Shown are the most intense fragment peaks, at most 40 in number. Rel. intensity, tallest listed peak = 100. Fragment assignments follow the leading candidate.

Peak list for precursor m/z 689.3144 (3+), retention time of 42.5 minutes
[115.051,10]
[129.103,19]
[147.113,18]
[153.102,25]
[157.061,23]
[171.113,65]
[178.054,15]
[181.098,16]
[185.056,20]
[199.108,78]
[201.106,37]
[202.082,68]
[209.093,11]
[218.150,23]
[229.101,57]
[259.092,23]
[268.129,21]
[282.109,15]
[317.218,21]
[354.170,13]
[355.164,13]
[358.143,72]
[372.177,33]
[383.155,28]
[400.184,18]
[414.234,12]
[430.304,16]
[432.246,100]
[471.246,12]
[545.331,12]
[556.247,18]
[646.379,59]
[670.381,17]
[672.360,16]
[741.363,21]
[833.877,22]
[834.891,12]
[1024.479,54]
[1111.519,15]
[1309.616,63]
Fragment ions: 147.11 -> y1 | 741.36 -> y6 | 1024.48 -> y9 | 1111.52 -> y10 | 1309.62 -> y12 | 833.88 -> y15^2 | 202.08 -> b2 | 400.18 -> b4 | 129.10 -> y1-H2O | 185.06 -> b2-NH3 | 282.11 -> b3-NH3 | 383.16 -> b4-NH3 | 358.14 -> int(PME) | 556.25 -> int(PTPME)
Best candidate: SNPTPMEPTSPGEHQQNSK [0.90]
Modified residues: none
Intensity explained: 38%
Protein: Protein FAM193A (FAM193A, P78312)
Neutral mass: 2064.921 Da
Residues the ladder does not order: S1-N2, P3-T4, P5-E7, P8-T9, P11-E13, H14-S18

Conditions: The origin of the sample is Homo sapiens. Sample conditions: strain: HEK293T; material: cells; method: Q Exactive, data-dependent MS/MS. Digest: trypsin. Fragmentation used: HCD.